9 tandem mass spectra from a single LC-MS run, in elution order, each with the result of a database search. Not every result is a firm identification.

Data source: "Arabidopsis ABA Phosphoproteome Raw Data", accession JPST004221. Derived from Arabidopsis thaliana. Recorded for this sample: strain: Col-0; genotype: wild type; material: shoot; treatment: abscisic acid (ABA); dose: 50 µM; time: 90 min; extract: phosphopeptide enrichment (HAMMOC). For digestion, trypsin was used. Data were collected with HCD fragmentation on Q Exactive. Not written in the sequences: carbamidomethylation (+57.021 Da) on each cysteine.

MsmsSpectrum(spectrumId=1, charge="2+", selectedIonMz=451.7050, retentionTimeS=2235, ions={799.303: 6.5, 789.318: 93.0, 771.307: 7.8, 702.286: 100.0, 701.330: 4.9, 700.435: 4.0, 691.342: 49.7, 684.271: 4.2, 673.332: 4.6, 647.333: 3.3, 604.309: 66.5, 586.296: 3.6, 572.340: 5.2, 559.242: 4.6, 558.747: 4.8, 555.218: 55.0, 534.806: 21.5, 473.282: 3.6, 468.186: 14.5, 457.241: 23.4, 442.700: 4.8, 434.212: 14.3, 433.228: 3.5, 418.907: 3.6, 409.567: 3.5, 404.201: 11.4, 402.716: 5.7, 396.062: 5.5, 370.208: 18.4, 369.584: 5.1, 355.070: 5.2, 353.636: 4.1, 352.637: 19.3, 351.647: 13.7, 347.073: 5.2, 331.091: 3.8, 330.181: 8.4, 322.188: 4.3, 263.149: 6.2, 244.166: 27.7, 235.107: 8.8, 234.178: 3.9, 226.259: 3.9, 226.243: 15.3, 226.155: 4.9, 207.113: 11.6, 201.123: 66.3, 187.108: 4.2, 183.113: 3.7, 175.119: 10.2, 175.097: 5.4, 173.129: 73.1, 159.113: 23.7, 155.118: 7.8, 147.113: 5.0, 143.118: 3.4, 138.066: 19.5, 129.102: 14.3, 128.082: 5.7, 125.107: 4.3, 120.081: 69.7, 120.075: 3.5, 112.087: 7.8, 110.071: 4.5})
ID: LSFSGS(+79.97)PK (confidence 0.99)
Calculated monoisotopic mass: 901.3946 Da
Precursor mass error: +0.9 ppm
Backbone bonds with an ion: 6 of 7
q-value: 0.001
Peak identities:
120.081 → imm. F
129.102 → y1-H2O
147.113 → y1
173.129 → a2
183.113 → b2-H2O
201.123 → b2
207.113 → internal SF-CO
226.155 → y2-H2O
235.107 → internal SF
244.166 → y2
330.181 → b3-H2O
351.647 → y6^2+
370.208 → y4-H3PO4
402.716 → p-H3PO4^2+
442.700 → p-H2O^2+
457.241 → y5-H3PO4
468.186 → y4
555.218 → y5
604.309 → y6-H3PO4
684.271 → y6-H2O
691.342 → y7-H3PO4
702.286 → y6
771.307 → y7-H2O
789.318 → y7

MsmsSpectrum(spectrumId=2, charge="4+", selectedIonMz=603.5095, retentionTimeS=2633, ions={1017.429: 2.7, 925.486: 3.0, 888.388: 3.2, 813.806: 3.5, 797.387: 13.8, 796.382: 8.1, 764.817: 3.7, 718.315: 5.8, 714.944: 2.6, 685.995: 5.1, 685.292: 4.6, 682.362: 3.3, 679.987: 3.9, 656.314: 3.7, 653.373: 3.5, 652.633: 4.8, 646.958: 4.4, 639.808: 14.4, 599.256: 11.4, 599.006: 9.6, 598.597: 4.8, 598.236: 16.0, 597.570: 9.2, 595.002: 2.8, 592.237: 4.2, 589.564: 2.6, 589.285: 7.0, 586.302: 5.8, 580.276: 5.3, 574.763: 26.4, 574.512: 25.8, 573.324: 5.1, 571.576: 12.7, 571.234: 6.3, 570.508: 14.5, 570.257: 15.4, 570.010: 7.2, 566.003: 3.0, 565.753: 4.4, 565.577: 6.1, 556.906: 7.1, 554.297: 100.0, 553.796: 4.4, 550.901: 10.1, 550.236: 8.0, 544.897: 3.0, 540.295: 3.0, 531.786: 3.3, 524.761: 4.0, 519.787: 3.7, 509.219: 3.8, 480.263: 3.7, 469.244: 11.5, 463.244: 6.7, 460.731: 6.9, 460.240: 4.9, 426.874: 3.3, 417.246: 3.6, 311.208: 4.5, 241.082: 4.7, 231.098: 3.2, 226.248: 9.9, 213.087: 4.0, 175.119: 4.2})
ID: EEVDHIS(+79.97)NETEEHEHVLER (confidence 0.98)
Calculated monoisotopic mass: 2410.0074 Da
Precursor mass error: +0.6 ppm
Backbone bonds with an ion: 9 of 18
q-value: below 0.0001
Peak identities:
175.119 → y1
231.098 → a2
241.082 → b2-H2O
417.246 → y3
426.874 → y10^3+
460.240 → y7^2+
524.761 → y8^2+
580.276 → y9-H2O^2+
589.285 → y9^2+
592.237 → b5-H2O
599.006 → p-H2O^4+
599.256 → p-NH3^4+
639.808 → y10^2+
653.373 → y5
685.292 → y16^3+
718.315 → y17^3+

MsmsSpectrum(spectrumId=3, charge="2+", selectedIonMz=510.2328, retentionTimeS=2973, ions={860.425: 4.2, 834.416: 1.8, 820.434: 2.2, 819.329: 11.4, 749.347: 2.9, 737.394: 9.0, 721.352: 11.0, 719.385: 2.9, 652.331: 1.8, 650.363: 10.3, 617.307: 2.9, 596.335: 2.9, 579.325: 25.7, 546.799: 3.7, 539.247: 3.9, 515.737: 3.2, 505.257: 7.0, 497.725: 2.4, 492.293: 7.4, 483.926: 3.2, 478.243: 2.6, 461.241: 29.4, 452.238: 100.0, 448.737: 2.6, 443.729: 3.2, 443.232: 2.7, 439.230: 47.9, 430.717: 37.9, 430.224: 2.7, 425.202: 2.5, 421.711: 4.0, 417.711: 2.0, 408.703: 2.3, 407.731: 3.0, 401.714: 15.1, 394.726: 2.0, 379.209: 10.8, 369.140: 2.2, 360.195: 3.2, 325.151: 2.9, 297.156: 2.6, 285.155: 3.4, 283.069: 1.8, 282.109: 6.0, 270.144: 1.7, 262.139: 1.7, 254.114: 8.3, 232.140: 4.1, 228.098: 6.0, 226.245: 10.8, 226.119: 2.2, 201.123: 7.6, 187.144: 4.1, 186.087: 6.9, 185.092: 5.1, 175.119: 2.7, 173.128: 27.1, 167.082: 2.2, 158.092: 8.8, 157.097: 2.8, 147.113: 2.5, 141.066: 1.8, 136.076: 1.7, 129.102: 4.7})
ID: TT(+79.97)SASLFGR (confidence 0.65) or T(+79.97)TSASLFGR (confidence 0.35)
The peaks do not settle the modification site.
Peak identities (best match):
158.092 → y1-NH3
175.119 → y1
185.092 → b2-H3PO4
232.140 → y2
283.069 → b2
360.195 → y7-H2O^2+
379.209 → y3
461.241 → p-H3PO4^2+
492.293 → y4
579.325 → y5
650.363 → y6
719.385 → y7-H2O
737.394 → y7
820.434 → y8-H3PO4

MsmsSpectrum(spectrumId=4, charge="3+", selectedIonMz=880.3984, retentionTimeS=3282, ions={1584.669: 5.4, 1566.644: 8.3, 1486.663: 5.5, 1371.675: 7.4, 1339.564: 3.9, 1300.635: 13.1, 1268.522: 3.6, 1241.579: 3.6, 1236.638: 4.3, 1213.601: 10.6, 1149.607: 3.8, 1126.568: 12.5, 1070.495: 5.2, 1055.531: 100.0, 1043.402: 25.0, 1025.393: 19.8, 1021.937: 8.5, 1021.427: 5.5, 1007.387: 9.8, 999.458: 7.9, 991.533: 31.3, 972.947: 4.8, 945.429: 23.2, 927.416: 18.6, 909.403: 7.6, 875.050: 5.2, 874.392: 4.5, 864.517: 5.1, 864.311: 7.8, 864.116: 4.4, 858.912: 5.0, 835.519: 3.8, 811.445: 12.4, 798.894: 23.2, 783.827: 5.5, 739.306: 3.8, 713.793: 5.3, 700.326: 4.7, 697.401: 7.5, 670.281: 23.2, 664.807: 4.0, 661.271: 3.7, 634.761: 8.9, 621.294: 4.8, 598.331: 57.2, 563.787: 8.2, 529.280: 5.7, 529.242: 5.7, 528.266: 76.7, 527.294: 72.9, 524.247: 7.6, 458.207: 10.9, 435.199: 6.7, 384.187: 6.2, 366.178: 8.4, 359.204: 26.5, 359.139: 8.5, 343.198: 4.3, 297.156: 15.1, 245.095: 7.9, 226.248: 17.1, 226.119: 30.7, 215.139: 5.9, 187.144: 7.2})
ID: TLGAS(+79.97)GSGSSSAPQASSAPM(+15.99)NVAPAPSR (confidence 0.35) or TLGASGS(+79.97)GSSSAPQASSAPM(+15.99)NVAPAPSR (confidence 0.25) or TLGASGSGS(+79.97)SSAPQASSAPM(+15.99)NVAPAPSR (confidence 0.15) or TLGASGSGSS(+79.97)SAPQASSAPM(+15.99)NVAPAPSR (confidence 0.10)
The peaks do not settle the modification site.
Peak identities (best match):
187.144 → a2
215.139 → b2
226.119 → internal PQ
245.095 → internal PM(+15.99)
297.156 → internal APQ
343.198 → b4
359.139 → internal PM(+15.99)N
359.204 → y3
384.187 → internal SAPQ
458.207 → internal PM(+15.99)NV
527.294 → y5
528.266 → y10^2+
529.242 → internal PM(+15.99)NVA
563.787 → y11^2+
598.331 → y6
697.401 → y7
700.326 → b9-H3PO4
798.894 → y16^2+
811.445 → y8
874.392 → p-H2O^3+
945.429 → b12-H3PO4
991.533 → y10-CH4SO
1025.393 → b12-H2O
1043.402 → b12
1055.531 → y10
1126.568 → y11
1149.607 → y12-CH4SO
1213.601 → y12
1236.638 → y13-CH4SO
1241.579 → b15-H3PO4
1268.522 → b14
1300.635 → y13
1339.564 → b15
1371.675 → y14
1566.644 → b18-H2O
1584.669 → b18

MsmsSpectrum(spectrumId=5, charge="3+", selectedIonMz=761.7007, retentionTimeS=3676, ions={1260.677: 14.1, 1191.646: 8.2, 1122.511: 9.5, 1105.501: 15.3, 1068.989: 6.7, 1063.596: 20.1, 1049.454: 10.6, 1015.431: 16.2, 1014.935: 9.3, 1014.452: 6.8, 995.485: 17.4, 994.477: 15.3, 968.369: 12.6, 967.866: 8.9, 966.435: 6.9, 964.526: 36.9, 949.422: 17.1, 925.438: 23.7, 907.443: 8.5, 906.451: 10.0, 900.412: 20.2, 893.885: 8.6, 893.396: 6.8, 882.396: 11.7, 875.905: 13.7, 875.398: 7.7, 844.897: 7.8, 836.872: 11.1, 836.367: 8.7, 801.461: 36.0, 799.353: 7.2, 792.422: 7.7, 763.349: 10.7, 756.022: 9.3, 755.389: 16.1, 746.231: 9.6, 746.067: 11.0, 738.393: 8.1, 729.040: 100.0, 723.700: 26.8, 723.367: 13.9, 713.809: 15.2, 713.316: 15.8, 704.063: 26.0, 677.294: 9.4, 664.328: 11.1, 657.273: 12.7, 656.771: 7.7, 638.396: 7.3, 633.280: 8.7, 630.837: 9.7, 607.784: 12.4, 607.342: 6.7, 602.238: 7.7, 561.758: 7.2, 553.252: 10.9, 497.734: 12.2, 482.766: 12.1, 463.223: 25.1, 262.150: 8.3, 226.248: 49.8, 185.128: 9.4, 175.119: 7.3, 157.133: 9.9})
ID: SAIRPLYYVQS(+79.97)PSNHDVEK (confidence 0.90)
Calculated monoisotopic mass: 2282.0733 Da
Precursor mass error: +3.1 ppm
Backbone bonds with an ion: 7 of 18
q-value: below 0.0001
Peak identities:
157.133 → internal AI-CO
185.128 → internal AI
463.223 → y8^2+
482.766 → b8^2+
497.734 → y9-H3PO4^2+
561.758 → y10-H3PO4^2+
602.238 → y10-NH3^2+
630.837 → b11-H3PO4^2+
638.396 → b6
729.040 → p-H3PO4^3+
756.022 → p-NH3^3+
763.349 → b13-NH3^2+
801.461 → b7
925.438 → y8
964.526 → b8
1063.596 → b9
1068.989 → b18^2+
1122.511 → y10-H3PO4
1191.646 → b10
1260.677 → b11-H3PO4

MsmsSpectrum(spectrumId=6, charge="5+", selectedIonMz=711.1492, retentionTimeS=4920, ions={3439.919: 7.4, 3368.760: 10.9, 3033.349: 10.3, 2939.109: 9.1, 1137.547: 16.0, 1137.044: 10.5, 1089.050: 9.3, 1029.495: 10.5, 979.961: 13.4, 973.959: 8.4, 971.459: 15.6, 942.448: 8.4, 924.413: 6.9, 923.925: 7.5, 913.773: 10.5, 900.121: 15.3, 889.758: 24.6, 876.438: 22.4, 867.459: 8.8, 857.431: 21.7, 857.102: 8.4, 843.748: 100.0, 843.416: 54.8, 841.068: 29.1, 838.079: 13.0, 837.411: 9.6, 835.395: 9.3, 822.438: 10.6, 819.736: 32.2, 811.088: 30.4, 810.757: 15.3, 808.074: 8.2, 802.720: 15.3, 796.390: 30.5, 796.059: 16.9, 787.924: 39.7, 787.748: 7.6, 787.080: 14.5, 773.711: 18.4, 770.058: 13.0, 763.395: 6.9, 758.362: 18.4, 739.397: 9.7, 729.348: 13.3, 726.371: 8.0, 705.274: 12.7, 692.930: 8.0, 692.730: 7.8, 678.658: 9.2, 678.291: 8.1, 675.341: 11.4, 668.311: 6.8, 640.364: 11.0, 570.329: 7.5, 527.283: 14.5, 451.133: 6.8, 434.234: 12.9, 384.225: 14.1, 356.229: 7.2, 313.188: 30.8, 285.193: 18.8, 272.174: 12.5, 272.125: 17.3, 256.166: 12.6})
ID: AEALAALSSAFNSSSSSTKS(+79.97)PPPPRPVGTSQASQR (confidence 0.80)
Peak identities:
256.166 → internal ALA
272.125 → b3
527.283 → b6
640.364 → b7
739.397 → y14^2+
773.711 → y22^3+
787.924 → y15^2+
802.720 → y23^3+
822.438 → y16-H3PO4^2+
867.459 → b10-H2O
889.758 → y25^3+
942.448 → y27^3+
971.459 → y28^3+

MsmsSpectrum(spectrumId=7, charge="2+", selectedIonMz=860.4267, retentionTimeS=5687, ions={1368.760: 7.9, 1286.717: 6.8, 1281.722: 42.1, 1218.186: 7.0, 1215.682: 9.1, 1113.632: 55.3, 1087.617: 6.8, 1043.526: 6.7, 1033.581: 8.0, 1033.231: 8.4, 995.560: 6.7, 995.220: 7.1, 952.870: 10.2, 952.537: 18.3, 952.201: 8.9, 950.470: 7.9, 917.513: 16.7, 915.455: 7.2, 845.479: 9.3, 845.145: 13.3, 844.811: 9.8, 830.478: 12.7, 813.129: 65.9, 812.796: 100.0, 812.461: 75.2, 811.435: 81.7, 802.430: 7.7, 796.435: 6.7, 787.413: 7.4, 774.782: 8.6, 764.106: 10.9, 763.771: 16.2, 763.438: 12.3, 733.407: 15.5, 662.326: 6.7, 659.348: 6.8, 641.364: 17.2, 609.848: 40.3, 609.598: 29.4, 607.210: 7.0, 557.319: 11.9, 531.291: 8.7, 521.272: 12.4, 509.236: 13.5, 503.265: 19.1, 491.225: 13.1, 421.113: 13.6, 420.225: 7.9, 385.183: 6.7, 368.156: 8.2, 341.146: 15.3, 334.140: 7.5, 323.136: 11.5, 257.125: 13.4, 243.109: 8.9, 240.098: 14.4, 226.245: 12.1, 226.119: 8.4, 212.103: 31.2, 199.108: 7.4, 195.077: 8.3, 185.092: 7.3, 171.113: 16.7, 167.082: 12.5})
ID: SS(+79.97)PSPAPVSPLVSTWK (confidence 0.50) or S(+79.97)SPSPAPVSPLVSTWK (confidence 0.40)
The peaks do not settle the modification site.
Peak identities (best match):
341.146 → b4-H3PO4
421.113 → b4-H2O
503.265 → y4-H2O
509.236 → b6-H3PO4
521.272 → y4
557.319 → y10^2+
607.210 → b6
641.364 → y12^2+
733.407 → y14^2+
811.435 → p-H3PO4^2+
812.461 → y7-H2O
830.478 → y7
917.513 → y8
1113.632 → y10
1281.722 → y12
1368.760 → y13

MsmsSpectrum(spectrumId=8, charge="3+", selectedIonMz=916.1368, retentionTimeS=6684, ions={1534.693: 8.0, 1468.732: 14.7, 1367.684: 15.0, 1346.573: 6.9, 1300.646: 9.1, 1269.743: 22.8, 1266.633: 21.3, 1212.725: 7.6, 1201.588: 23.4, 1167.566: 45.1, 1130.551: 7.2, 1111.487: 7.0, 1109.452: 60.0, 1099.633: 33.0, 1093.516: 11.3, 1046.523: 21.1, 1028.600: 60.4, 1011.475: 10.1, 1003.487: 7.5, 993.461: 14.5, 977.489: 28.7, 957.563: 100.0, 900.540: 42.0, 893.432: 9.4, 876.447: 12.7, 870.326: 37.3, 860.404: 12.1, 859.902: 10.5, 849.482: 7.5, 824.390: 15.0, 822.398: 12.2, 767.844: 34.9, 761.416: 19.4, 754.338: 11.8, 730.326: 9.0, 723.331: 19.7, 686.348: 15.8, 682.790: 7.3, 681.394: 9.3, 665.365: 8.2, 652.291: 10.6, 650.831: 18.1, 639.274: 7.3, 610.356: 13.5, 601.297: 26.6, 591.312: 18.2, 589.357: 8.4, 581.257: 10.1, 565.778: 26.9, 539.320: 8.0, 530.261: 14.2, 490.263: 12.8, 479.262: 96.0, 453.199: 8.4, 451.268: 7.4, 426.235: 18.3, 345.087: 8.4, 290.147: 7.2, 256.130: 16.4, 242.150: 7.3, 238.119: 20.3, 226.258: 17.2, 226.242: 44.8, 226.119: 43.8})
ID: VAGS(+79.97)STSAEPAAPASLGLAAGPTILETVK (confidence 0.25) or VAGSS(+79.97)TSAEPAAPASLGLAAGPTILETVK (confidence 0.25) or VAGSSTS(+79.97)AEPAAPASLGLAAGPTILETVK (confidence 0.25) or VAGSST(+79.97)SAEPAAPASLGLAAGPTILETVK (confidence 0.10)
The peaks do not settle the modification site.
Peak identities (best match):
226.119 → internal AGP
238.119 → internal PAS-H2O
242.150 → internal GLA
256.130 → internal PAS
426.235 → internal PASLG
539.320 → internal PASLGL
589.357 → y5
870.326 → b9
900.540 → y8
957.563 → y9
1011.475 → b12-H3PO4
1028.600 → y10
1099.633 → y11
1109.452 → b12
1212.725 → y12
1269.743 → y13
1346.573 → b15-H2O
1534.693 → b17

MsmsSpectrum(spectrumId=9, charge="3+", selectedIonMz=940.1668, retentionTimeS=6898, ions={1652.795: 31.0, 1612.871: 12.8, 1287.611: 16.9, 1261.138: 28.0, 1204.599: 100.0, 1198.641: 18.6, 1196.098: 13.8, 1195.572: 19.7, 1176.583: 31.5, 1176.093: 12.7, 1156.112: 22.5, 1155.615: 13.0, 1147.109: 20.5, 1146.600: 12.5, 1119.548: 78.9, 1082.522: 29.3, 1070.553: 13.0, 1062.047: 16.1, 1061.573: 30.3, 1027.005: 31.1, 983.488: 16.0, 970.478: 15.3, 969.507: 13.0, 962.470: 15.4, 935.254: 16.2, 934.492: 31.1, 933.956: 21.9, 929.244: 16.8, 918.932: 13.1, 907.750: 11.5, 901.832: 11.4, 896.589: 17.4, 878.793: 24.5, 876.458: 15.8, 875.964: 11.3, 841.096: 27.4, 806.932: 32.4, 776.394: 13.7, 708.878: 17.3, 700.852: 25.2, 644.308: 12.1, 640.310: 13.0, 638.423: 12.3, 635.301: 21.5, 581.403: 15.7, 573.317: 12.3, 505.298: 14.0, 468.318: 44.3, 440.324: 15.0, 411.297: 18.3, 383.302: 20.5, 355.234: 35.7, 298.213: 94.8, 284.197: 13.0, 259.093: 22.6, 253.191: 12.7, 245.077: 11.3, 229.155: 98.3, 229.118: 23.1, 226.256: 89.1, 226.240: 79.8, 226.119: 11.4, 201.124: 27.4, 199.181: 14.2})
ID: IALIGLGQSVSS(+79.97)PVAFHSLGEAVATVSK (confidence 0.65) or IALIGLGQSVS(+79.97)SPVAFHSLGEAVATVSK (confidence 0.20)
The peaks do not settle the modification site.
Peak identities (best match):
201.124 → internal SL
284.197 → internal LIG
298.213 → b3
355.234 → internal ALIG
383.302 → a4
411.297 → b4
440.324 → a5
468.318 → b5
505.298 → y5
581.403 → b6
638.423 → b7
708.878 → y14^2+
806.932 → y16^2+
841.096 → y25^3+
878.793 → y26^3+
933.956 → y18^2+
934.492 → p-NH3^3+
983.488 → y19^2+
1027.005 → y20^2+
1070.553 → y22-H3PO4^2+
1082.522 → y21-NH3^2+
1119.548 → y22^2+
1155.615 → y24-H3PO4^2+
1156.112 → y24-H3PO4^2+ isotope
1176.093 → y23^2+
1198.641 → y12
1204.599 → y24^2+
1261.138 → y25^2+
1612.871 → y16